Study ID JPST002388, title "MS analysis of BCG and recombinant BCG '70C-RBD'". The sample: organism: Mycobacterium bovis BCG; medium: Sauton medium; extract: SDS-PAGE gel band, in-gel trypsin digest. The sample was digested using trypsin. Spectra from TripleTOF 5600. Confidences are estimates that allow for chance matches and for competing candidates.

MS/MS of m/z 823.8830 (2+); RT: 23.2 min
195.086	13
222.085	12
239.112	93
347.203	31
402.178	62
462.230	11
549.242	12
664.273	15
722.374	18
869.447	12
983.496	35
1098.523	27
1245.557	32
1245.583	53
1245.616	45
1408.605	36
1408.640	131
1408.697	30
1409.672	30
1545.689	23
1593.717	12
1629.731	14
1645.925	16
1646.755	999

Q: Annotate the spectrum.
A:
347.203 → y3 +ATR
462.230 → y4 +D
722.374 → y6 +FL
869.447 → y7 +F
983.496 → y8 +N
1098.523 → y9 +D
1245.583 → y10 +F
1408.640 → y11 +Y
1545.689 → y12 +H
239.112 → b2 +TH
402.178 → b3 +Y
549.242 → b4 +F
664.273 → b5 +D
1646.755 → parent

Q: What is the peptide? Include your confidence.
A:
1. THYFDNFFLDATR - 99%